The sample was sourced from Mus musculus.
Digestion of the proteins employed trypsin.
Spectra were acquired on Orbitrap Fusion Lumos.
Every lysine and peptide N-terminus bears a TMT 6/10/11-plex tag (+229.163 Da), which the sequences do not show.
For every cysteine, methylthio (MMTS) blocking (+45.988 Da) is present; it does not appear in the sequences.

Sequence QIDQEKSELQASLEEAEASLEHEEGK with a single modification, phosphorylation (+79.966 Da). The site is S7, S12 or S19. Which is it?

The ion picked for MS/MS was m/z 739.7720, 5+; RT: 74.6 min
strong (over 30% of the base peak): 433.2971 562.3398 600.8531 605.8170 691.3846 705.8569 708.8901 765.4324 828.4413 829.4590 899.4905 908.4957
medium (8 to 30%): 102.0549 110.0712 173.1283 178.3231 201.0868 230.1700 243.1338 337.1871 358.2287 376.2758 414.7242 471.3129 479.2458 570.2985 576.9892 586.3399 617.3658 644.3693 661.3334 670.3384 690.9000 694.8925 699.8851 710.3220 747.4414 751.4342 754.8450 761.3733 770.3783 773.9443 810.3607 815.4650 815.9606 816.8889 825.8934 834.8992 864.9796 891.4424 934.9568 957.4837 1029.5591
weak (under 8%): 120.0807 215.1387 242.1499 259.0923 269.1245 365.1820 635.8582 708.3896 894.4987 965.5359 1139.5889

Localization to S19 is in line with y11^2 at 754.8450, b12^2 at 908.4957 and b14^2 at 1029.5591; localization to S12 is not. Ion evidence (b8^2 at 708.8901, b9^2 at 765.4324 and b10^2 at 829.4590) fits S19, not S7. QIDQEKSELQASLEEAEAS(+79.97)LEHEEGK, with S19 as the site.

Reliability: very strong
Assignments: 376.2758 y1; 433.2971 y2; 562.3398 y3; 691.3846 y4; 828.4413 y5; 414.7242 y5^2; 957.4837 y6; 479.2458 y6^2; 754.8450 y11^2; 358.2287 b1; 471.3129 b2; 586.3399 b3; 600.8531 b6^2; 644.3693 b7^2; 708.8901 b8^2; 765.4324 b9^2; 829.4590 b10^2; 864.9796 b11^2; 908.4957 b12^2; 1029.5591 b14^2; 337.1871 y4-H2O^2; 1139.5889 y8-H3PO4; 570.2985 y8-H3PO4^2; 605.8170 y9-H3PO4^2; 670.3384 y10-H3PO4^2; 710.3220 y10-H2O^2; 705.8569 y11-H3PO4^2; 770.3783 y12-H3PO4^2; 810.3607 y12-H2O^2; 834.8992 y13-H3PO4^2; 891.4424 y14-H3PO4^2; 934.9568 y15-H3PO4^2; 635.8582 b7-NH3^2; 699.8851 b8-H2O^2; 899.4905 b12-H2O^2; 201.0868 internal-EA; 215.1387 internal-EL-CO; 242.1499 internal-LQ; 243.1338 internal-EL; 259.0923 internal-EE; 102.0549 imm. E; 110.0712 imm. H; 230.1700 intact tag